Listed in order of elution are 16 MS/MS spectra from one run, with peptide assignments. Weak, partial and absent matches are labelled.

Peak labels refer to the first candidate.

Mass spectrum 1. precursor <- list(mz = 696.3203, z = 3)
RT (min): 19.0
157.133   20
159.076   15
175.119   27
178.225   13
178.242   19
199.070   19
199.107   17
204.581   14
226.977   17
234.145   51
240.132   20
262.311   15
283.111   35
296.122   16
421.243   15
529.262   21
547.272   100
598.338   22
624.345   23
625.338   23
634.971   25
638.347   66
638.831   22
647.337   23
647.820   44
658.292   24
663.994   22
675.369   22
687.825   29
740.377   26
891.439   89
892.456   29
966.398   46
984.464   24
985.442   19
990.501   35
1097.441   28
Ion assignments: a2 157.133, y2 234.145, y5-H2O 529.262, y5 547.272, y6 675.369, b7-H3PO4 740.377, y8 891.439, b8 966.398, y9 990.501, b9 1097.441
Top candidate: ALS[Phospho]RSNEQMVSEKPSESK (45%); ALSRS[Phospho]NEQMVSEKPSESK (45%)
Same sequence; the site is what is uncertain.
Species: Mus musculus

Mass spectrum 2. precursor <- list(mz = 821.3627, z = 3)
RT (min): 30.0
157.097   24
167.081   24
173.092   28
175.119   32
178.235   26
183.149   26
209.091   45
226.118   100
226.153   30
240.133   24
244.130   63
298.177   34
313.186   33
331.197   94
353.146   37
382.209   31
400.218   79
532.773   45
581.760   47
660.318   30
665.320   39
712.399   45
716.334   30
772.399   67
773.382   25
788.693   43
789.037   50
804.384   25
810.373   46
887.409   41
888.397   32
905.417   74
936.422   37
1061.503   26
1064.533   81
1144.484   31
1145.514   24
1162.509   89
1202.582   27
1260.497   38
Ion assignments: y3-H2O 2+ 157.097, b3 2+ 173.092, b2-H2O 226.118, b2 244.130, internal PLS 298.177, y3-H2O 313.186, y3 331.197, y4-H3PO4 400.218, y11-H3PO4 2+ 581.760, b6 660.318, y7-H3PO4 712.399, precursor-H3PO4 3+ 788.693, y7 810.373, b9-H2O 887.409, b9-NH3 888.397, b9 905.417, y9-H3PO4 936.422, y11-H3PO4 1162.509, b12 1202.582, y11 1260.497
Top candidate: DKTESVTSGPLSPEGS[Phospho]PSKS[Phospho]PSK (80%); DKTESVTSGPLSPEGS[Phospho]PSKSPS[Phospho]K (10%)
Same sequence; the site is what is uncertain.
Species: Mus musculus

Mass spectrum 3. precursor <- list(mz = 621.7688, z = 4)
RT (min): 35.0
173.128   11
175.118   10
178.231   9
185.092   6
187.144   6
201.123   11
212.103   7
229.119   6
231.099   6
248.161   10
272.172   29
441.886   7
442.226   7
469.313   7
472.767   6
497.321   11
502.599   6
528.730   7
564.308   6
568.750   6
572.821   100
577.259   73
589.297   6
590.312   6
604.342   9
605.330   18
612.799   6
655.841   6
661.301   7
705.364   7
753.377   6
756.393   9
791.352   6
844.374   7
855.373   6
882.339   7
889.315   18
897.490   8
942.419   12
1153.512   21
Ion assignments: y1 175.118, y2 272.172, y9 2+ 528.730, y10-NH3 2+ 568.750, y10 2+ 577.259, y5 661.301, y7 855.373, b7 889.315, y8 942.419, y10 1153.512
Top candidate: KY[Phospho]SNSDNVETIPNSGHMEEPR (65%); KYSNS[Phospho]DNVETIPNSGHMEEPR (10%); KYS[Phospho]NSDNVETIPNSGHMEEPR (10%)
Same sequence; the site is what is uncertain.
Species: Mus musculus

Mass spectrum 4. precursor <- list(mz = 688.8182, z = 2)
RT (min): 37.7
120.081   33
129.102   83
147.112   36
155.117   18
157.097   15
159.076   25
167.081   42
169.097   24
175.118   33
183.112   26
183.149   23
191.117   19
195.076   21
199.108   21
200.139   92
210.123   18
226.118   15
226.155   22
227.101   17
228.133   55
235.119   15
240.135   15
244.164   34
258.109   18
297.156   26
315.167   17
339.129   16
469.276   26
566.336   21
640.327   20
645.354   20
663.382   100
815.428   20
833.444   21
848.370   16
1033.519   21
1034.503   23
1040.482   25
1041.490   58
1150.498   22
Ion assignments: y1-H2O 129.102, y1 147.112, a2 200.139, b2-H2O 210.123, internal GPA 226.118, b2 228.133, b3-H2O 297.156, b3 315.167, y5 469.276, y7 663.382, y9-H3PO4 833.444
Top candidate: NLSMTS[Phospho]PPPGPAK (70%); NLSMT[Phospho]SPPPGPAK (30%)
Same sequence; the site is what is uncertain.
Species: Mus musculus

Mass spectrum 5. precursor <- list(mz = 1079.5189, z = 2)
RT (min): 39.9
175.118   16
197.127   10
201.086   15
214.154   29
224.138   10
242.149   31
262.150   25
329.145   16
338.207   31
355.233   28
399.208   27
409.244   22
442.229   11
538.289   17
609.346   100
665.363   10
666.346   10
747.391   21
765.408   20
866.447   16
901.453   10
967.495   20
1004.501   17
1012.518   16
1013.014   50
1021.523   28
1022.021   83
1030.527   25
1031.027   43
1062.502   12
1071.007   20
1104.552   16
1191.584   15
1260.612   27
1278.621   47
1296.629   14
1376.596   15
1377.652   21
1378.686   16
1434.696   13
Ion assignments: y1 175.118, internal AE 201.086, a2 214.154, b2-H2O 224.138, b2 242.149, y2 262.150, internal AEQ 329.145, b3-NH3 338.207, b3 355.233, y3 399.208, b4-NH3 409.244, internal LAEQ 442.229, b5-NH3 538.289, y5 609.346, b6-H2O 665.363, b6-NH3 666.346, b7-NH3 765.408, y8-H3PO4 866.447, y9-H3PO4 967.495, precursor-H3PO4 2+ 1030.527, precursor-H3PO4 2+ isotope 1031.027, precursor-NH3 2+ 1071.007, y10-H3PO4 1104.552, y11-H3PO4 1191.584, b12-NH3 1278.621, y12 1376.596
Top candidate: QLLAEQVSSHTTSS[Phospho]PLHSR (90%)
Matched intensity: 65%; Species: Mus musculus; Order not fixed by the main ion series: Q1-L2, A4-V7, S8-S14, P15-L16

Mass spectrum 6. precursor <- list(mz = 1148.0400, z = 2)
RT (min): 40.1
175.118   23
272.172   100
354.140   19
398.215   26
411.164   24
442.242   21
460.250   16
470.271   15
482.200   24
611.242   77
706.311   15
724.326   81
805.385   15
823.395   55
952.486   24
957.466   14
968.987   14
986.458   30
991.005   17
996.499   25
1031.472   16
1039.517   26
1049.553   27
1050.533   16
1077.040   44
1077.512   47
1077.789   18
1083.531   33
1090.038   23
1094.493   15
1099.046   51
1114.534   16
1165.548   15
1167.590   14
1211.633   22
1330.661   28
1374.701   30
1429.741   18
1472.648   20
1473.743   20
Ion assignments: y1 175.118, y2 272.172, b3 354.140, b4 411.164, y4-H3PO4 442.242, b5 482.200, b6 611.242, b7-H2O 706.311, b7 724.326, b8-H2O 805.385, b8 823.395, b9 986.458, y19-H3PO4 2+ 991.005, y10 1094.493, precursor-H3PO4 2+ 1099.046, y12-H3PO4 1211.633, y13-H3PO4 1374.701
Top candidate: TDHGAEIVYKSPVVSGDTS[Phospho]PR (70%); TDHGAEIVYKSPVVS[Phospho]GDTSPR (25%)
Same sequence; the site is what is uncertain.
Species: Mus musculus

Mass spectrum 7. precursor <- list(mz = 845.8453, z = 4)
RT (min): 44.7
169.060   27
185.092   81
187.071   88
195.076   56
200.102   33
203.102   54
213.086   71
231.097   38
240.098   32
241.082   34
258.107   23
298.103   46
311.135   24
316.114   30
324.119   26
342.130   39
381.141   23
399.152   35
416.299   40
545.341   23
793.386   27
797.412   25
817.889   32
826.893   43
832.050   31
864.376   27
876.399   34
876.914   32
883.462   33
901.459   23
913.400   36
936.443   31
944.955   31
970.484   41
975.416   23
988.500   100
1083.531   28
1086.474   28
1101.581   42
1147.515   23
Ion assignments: a2 203.102, b2-H2O 213.086, b2 231.097, internal EGE-H2O 298.103, internal EGE 316.114, b3-H2O 342.130, b4-H2O 399.152, y3 416.299, y4 545.341, y8-H3PO4 901.459, y9-H3PO4 988.500, y9 1086.474, y10-H3PO4 1101.581
Top candidate: ETEGEEQAQYMHVGS[Phospho]C[Carbamidomethyl]QHLSS[Phospho]SAEELRK (25%); ETEGEEQAQYMHVGS[Phospho]C[Carbamidomethyl]QHLSSS[Phospho]AEELRK (20%); ETEGEEQAQYMHVGS[Phospho]C[Carbamidomethyl]QHLS[Phospho]SSAEELRK (5%); other (50%)
Same sequence; the site is what is uncertain.

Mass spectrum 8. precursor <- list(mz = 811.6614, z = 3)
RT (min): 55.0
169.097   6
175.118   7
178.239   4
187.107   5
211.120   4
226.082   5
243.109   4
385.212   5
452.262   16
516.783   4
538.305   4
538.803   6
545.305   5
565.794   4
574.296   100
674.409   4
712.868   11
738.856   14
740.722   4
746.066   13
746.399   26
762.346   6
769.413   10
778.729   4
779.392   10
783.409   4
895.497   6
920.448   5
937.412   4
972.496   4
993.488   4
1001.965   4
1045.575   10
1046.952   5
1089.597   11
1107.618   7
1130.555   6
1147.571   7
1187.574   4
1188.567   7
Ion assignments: y1 175.118, b2-NH3 226.082, b2 243.109, y4 545.305, y12 2+ 738.856, y8 993.488, y17-H3PO4 2+ 1046.952
Top candidate: NQEEDC[Carbamidomethyl]T[Phospho]PRDDFSDVEQLR (90%)
Matched intensity: 12%; Species: Mus musculus; Order not fixed by the main ion series: N1-Q2, E3-T7, P8-D11, F12-V15, E16-L18

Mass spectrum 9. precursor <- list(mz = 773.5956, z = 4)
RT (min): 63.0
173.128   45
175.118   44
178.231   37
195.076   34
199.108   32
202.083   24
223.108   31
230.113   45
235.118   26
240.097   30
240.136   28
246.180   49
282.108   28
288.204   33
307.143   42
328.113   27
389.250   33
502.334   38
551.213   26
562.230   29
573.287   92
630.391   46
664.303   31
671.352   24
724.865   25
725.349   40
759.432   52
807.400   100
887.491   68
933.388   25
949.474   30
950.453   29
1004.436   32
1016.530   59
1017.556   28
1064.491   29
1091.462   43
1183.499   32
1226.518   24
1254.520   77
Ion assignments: y1 175.118, a2 223.108, y2 288.204, y3 389.250, y4 502.334, y5 630.391, y11 2+ 671.352, y6 759.432, y7 887.491, y8 1016.530, a12 1226.518, b12 1254.520
Top candidate: YSEDSRETTGGAPTMS[Phospho]PDLEQEQLTIR (75%); YSEDSRETTGGAPT[Phospho]MSPDLEQEQLTIR (10%); other (15%)
Same sequence; the site is what is uncertain.
Species: Mus musculus

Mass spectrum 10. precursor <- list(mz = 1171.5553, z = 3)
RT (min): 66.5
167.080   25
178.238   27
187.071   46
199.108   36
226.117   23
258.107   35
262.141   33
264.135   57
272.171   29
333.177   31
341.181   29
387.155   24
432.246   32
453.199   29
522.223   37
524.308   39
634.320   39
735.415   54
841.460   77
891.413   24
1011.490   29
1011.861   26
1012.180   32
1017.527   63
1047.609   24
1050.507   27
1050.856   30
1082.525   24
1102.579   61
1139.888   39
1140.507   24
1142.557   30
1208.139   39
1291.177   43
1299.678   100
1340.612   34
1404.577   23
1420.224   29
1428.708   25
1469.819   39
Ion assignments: b2 199.108, y2 272.171, internal PPEE 453.199, y10 2+ 524.308, y14 2+ 735.415, y10 1047.609, y22-NH3 2+ 1142.557, y25 2+ 1299.678, y14 1469.819
Top candidate: TPS[Phospho]PPEEPSPLPS[Phospho]PTASPNHTLAPASPAPVRPR (10%); TPS[Phospho]PPEEPS[Phospho]PLPSPTASPNHTLAPASPAPVRPR (10%); TPS[Phospho]PPEEPSPLPSPTAS[Phospho]PNHTLAPASPAPVRPR (10%); TPSPPEEPS[Phospho]PLPS[Phospho]PTASPNHTLAPASPAPVRPR (5%); other (65%)
Same sequence; the site is what is uncertain.

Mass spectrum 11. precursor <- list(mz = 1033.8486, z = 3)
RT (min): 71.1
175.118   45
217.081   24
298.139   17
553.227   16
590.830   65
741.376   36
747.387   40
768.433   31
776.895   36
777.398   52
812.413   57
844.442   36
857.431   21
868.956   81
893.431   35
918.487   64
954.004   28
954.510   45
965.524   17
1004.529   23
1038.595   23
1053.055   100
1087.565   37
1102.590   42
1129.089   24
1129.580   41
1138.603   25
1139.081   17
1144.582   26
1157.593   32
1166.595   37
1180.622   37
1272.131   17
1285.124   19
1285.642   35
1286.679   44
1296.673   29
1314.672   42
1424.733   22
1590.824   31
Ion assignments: y1 175.118, y14-H3PO4 2+ 747.387, y16-H3PO4 2+ 844.442, y16 2+ 893.431, b9-H2O 965.524, y9 1038.595, a12 1286.679, b12-H2O 1296.673, b12 1314.672, y13 1424.733, y15-H3PO4 1590.824
Top candidate: LRPQSVQSSFPSPPS[Phospho]PSSDVQLTTLAHR (55%); other (45%)

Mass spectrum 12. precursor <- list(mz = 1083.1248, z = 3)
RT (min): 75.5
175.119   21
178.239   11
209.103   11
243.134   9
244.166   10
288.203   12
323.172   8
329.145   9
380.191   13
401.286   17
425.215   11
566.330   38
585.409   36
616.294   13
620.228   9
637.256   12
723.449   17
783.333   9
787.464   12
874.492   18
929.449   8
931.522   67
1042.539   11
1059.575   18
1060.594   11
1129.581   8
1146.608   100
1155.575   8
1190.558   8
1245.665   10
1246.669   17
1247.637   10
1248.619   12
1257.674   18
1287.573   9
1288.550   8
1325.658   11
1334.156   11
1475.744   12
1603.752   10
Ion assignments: y1 175.119, internal LE 243.134, y2 288.203, internal DNV 329.145, y3 401.286, b4-H3PO4 425.215, y5 585.409, b7-H3PO4 783.333, y7 787.464, y8 874.492, y9 931.522, y10-NH3 1042.539, y10 1059.575, y11-NH3 1129.581, y11 1146.608, y12 1245.665
Top candidate: QNS[Phospho]LNDEC[Carbamidomethyl]C[Carbamidomethyl]QSDLEDNVSQGSSDALLLR (55%); QNSLNDEC[Carbamidomethyl]C[Carbamidomethyl]QS[Phospho]DLEDNVSQGSSDALLLR (35%)
Same sequence; the site is what is uncertain.
Species: Mus musculus

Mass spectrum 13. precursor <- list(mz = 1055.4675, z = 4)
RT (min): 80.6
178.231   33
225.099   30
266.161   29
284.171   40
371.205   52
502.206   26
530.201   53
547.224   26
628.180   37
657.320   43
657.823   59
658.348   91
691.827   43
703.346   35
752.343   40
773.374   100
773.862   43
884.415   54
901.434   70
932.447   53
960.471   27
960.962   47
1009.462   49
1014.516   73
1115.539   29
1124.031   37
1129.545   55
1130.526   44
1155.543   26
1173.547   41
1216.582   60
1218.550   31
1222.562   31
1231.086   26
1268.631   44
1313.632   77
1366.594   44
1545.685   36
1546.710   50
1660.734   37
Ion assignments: internal SH 225.099, y2-H2O 266.161, y2 284.171, y3 371.205, b5-H3PO4 547.224, b5-NH3 628.180, y12 2+ 657.320, y12 2+ isotope 657.823, y6 658.348, y13-H3PO4 2+ 691.827, b14-NH3 2+ 752.343, y7 773.374, y8-NH3 884.415, y8 901.434, b17 2+ 932.447, b19-NH3 2+ 1009.462, y9 1014.516, y10 1129.545, y11 1216.582, b23-NH3 2+ 1222.562, b23 2+ 1231.086, y12 1313.632, b13-NH3 1366.594, b28 2+ 1545.685, y15-H3PO4 1660.734
Top candidate: QS[Phospho]PDHPTLGASVLHITENGPTEVDYS[Phospho]PSDIQDSSLSHK (60%); QSPDHPTLGAS[Phospho]VLHITENGPTEVDYS[Phospho]PSDIQDSSLSHK (5%); other (35%)
Same sequence; the site is what is uncertain.

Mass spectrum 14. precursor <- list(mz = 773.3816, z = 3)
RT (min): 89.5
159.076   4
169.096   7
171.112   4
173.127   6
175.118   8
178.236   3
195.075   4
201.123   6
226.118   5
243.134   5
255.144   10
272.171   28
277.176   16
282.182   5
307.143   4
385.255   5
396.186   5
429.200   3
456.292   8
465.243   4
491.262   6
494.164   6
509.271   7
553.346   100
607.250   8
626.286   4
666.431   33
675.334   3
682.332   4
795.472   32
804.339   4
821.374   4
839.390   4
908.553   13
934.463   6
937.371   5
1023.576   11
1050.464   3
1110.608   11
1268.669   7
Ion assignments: internal GT 159.076, internal PA 169.096, internal LG 171.112, internal LS-CO 173.127, y1 175.118, internal LS 201.123, internal PQ 226.118, internal LE 243.134, y2-NH3 255.144, y2 272.171, y5 2+ 277.176, internal LPA 282.182, y3 385.255, b4-H3PO4 396.186, y4 456.292, b4 494.164, b5-H3PO4 509.271, y5 553.346, b5 607.250, y6 666.431, y7 795.472, b8-H3PO4 839.390, y8 908.553, b8 937.371, y9 1023.576, b9 1050.464, y10 1110.608, y12 1268.669
Top candidate: TS[Phospho]PQLSENLGTSDLELPAIPR (85%); T[Phospho]SPQLSENLGTSDLELPAIPR (10%)
Same sequence; the site is what is uncertain.
Matched intensity: 88%; Species: Mus musculus; Order not fixed by the main ion series: T1-Q4, S6-N8, G10-T11

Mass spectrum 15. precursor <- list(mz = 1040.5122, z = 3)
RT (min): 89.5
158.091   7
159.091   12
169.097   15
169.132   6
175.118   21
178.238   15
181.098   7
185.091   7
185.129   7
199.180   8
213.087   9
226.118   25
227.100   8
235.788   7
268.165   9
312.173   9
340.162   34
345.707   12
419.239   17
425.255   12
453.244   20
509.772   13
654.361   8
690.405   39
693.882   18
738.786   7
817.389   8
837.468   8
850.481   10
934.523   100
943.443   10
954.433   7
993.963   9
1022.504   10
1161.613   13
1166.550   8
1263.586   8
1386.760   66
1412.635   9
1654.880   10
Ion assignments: y1-NH3 158.091, immonium W 159.091, internal AP 169.097, y1 175.118, internal AL 185.129, internal PQ 226.118, internal PAV 268.165, y2 312.173, internal PQN 340.162, y6 2+ 345.707, y7 2+ 419.239, y3 425.255, internal PQNL 453.244, y6 690.405, y12 2+ 693.882, y7 837.468, y8 934.523, y12 1386.760
Top candidate: WENQGS[Phospho]PQTSLSAPAVPQNLPFPPALHR (55%); WENQGSPQTSLS[Phospho]APAVPQNLPFPPALHR (20%); WENQGSPQTS[Phospho]LSAPAVPQNLPFPPALHR (10%); WENQGSPQT[Phospho]SLSAPAVPQNLPFPPALHR (5%)
Same sequence; the site is what is uncertain.

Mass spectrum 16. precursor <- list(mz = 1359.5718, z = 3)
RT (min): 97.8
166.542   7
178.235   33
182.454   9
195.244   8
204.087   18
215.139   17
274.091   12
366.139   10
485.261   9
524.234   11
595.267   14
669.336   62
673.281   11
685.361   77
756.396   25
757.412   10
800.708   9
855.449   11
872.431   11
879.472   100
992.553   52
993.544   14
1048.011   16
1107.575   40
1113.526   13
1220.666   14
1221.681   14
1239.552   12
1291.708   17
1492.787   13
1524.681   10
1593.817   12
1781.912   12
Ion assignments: y5 669.336, y7 879.472, y8 992.553, y9 1107.575, y10 1220.666, y11 1291.708
Top candidate: EADLS[Phospho]DQYEAAC[Carbamidomethyl]ESAC[Carbamidomethyl]SEAESTTAEALDLPLPSYFR (20%); EADLSDQYEAAC[Carbamidomethyl]ESAC[Carbamidomethyl]SEAESTT[Phospho]AEALDLPLPSYFR (10%); EADLSDQY[Phospho]EAAC[Carbamidomethyl]ESAC[Carbamidomethyl]SEAESTTAEALDLPLPSYFR (10%); EADLSDQYEAAC[Carbamidomethyl]ESAC[Carbamidomethyl]SEAES[Phospho]TTAEALDLPLPSYFR (5%); other (55%)
Same sequence; the site is what is uncertain.

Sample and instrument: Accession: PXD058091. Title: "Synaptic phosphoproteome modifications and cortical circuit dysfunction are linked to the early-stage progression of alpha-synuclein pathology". The specimen is from Mus musculus. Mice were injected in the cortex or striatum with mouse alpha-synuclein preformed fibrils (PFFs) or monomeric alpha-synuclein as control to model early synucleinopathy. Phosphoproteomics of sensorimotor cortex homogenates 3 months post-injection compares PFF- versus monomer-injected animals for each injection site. Recorded for this sample: strain: C57; material: sensorimotor cortex homogenate; treatment: alpha-synuclein preformed fibrils; time: 3 months post-injection; extract: phosphopeptide enrichment (PolyMAC). The enzyme used for digestion was trypsin. Which instrument and fragmentation? Orbitrap Fusion Lumos and HCD.